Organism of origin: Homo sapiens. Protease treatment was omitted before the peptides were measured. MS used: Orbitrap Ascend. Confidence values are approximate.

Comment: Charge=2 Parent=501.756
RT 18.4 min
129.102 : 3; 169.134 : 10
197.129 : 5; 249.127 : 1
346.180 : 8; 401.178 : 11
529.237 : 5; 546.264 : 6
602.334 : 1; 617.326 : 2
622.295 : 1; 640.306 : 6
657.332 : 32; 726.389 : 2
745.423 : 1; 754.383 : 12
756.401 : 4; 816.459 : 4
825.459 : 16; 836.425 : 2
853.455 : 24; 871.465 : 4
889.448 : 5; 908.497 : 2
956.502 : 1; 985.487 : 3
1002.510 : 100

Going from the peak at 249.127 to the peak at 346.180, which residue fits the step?
Measured gap 97.053 versus residue mass 97.053: a match to proline (P).

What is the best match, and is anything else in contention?
REDQKPVM [confident, 99%]

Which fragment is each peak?
1002.510 (precursor) | 657.332 (b5) | 853.455 (b7) | 825.459 (a7) | 754.383 (b6) | 401.178 (b3) | 346.180 (y3) | 640.306 (b5-NH3) | 529.237 (b4) | 836.425 (b7-NH3) | 726.389 (a6) | 602.334 (y5) | 249.127 (y2)

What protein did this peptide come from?
HLA class II histocompatibility antigen gamma chain (CD74, P04233), residues 10 to 17.

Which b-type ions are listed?
b3, b4, b5, b6 and b7.